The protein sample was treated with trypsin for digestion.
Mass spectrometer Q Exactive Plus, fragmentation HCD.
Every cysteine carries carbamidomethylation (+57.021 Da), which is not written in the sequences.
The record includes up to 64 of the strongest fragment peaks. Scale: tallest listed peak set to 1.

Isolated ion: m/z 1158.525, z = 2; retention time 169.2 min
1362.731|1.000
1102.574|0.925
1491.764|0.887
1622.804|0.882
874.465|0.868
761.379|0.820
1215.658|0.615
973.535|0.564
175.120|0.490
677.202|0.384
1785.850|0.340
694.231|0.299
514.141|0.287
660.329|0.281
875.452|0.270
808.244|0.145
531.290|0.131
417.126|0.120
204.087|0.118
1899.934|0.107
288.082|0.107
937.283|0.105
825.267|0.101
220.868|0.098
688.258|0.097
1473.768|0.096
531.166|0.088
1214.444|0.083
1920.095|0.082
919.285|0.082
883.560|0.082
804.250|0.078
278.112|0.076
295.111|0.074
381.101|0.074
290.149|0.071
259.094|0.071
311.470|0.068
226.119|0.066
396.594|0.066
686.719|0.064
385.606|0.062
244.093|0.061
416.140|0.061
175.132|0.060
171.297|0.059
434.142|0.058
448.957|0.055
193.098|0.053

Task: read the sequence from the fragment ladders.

The precursor ion (m/z 1158.525, charge 2+) has a neutral mass of 2315.035 Da.

y series | from C-terminus | start H2O + H+ (19.018):
y1 175.120: +156.102 = R
y2 290.149: +115.029 = D
y4 531.290: +241.141 = possibly L/I + Q
y5 660.329: +129.039 = E
y6 761.379: +101.050 = T
y7 874.465: +113.086 = L/I
y8 973.535: +99.070 = V
y9 1102.574: +129.039 = E
y10 1215.658: +113.084 = L/I
y11 1362.731: +147.073 = F
y12 1491.764: +129.033 = E
y13 1622.804: +131.040 = M
y14 1785.850: +163.046 = Y
From the last y ion to the intact peptide (MH+): 530.19 = a stretch of undetermined residues

b ions: N-terminus first, starting mass one proton (1.007):
b(n) 288.082: +287.075 = a stretch of undetermined residues
b(n) 417.126: +129.044 = E
b(n) 531.166: +114.040 = N
b(n) 694.231: +163.065 = Y
b(n) 825.267: +131.036 = M
b(n) 1214.444: +389.177 = a stretch of undetermined residues

Sequence with mass gaps: [287.075 Da]ENYMEFLEVLTE[241.141 Da]DR. Any L could be I.

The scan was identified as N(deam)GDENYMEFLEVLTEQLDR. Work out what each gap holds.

- N(deam)GD: calculated 287.075, observed 287.075
- QL: calculated 241.143, observed 241.141
Peptide mass: 2315.026 Da (calculated).

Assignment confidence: 0.90
Peaks accounted for: {"y11+": 1362.731, "y9+": 1102.574, "y12+": 1491.764, "y13+": 1622.804, "y7+": 874.465, "y6+": 761.379, "y10+": 1215.658, "y8+": 973.535, "y1+": 175.120, "b6-NH3+": 677.202, "y14+": 1785.850, "b6+": 694.231, "b5-NH3+": 514.141, "y5+": 660.329, "b7-NH3+": 808.244, "y4+": 531.290, "b4+": 417.126, "y15+": 1899.934, "b3+": 288.082, "b8-NH3+": 937.283, "b7+": 825.267, "y12-H2O+": 1473.768, "b5+": 531.166, "b10+": 1214.444, "int. NY": 278.112, "int. YM": 295.111, "y2+": 290.149, "int. EN": 244.093, "int. GDEN": 416.140}